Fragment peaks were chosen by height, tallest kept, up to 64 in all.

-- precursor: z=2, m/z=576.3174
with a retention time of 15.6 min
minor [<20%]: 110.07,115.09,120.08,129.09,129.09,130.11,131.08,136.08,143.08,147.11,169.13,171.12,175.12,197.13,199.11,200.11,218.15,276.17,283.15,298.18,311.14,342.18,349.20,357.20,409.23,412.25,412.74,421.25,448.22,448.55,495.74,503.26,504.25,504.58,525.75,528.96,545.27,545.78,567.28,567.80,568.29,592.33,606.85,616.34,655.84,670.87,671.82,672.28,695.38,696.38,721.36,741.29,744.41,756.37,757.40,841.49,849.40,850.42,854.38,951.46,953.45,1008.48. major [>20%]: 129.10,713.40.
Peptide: YFKPIGSPSR
Confidence: 0.99
Elemental formula: C54H82N14O14; Intensity explained: 49%; Cleavages seen: 5 of 9; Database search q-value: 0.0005; Precursor neutral mass: 1150.620 Da; Termini: one end was not made by the enzyme; Order not fixed by the main ion series: Y1-F2, G6-S9
Labelled peaks: {"immonium F": 120.08, "immonium Y": 136.08, "y1": 175.12, "internal-FK": 276.17, "a2": 283.15, "b2": 311.14, "y3-NH3": 342.18, "y7++": 357.20, "y8-H2O++": 412.25, "y8-NH3++": 412.74, "y8++": 421.25, "y5": 503.26, "prec-NH3++": 567.80, "y6": 616.34, "y7-H2O": 695.38, "y7": 713.40, "y8": 841.49}

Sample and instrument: Species: Desulfofundulus sp. TPOSR. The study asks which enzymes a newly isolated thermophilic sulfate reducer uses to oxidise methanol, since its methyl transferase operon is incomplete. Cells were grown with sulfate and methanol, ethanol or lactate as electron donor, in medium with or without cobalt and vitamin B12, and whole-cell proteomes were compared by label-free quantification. The sample: strain: TPOSR (DSM 110707); genome: GCF_011393055.1; material: cells; treatment: lactate (20 mM) as electron donor; time: mid-exponential phase. Digest: trypsin. Acquired on Orbitrap Exploris 480 with HCD.